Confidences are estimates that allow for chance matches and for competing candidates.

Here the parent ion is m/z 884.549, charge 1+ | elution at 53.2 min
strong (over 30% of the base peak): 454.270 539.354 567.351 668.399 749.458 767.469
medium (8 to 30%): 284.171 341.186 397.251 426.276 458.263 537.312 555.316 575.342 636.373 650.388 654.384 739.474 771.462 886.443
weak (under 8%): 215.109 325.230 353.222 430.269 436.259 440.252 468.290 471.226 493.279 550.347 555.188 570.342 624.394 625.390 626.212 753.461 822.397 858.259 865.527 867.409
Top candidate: IPVSGITVV
Match confidence: 95%
PTMs: none
Calculated mass: 883.5379 Da
Share of listed intensity explained: 73%
Cleavages seen: 7 of 8
Protein match: Grainyhead-like protein 2 homolog (GRHL2, Q6ISB3)
Residues: 150-158
Measured neutral mass: 883.542 Da
Order taken from the database: P2-V3
Matched peaks:
567.35 → b(6)
767.47 → b(8)
454.27 → b(5)
668.40 → b(7)
749.46 → b(8)-H2O
539.35 → a(6)
575.34 → y(6)
650.39 → b(7)-H2O
771.46 → y(8)
397.25 → b(4)
341.19 → int. PVSG
426.28 → a(5)
555.32 → int. PVSGIT
739.47 → a(8)
753.46 → y(8)-H2O
436.26 → b(5)-H2O

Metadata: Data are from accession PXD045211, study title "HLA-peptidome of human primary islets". Species sampled: Homo sapiens. Sample details: material: pancreatic islets; clinical group: non-diabetic donor; treatment: none (untreated); extract: HLA class I-bound peptides (W6/32 immunoprecipitation). Sample preparation did not include digestion with a protease. Spectra from timsTOF SCP.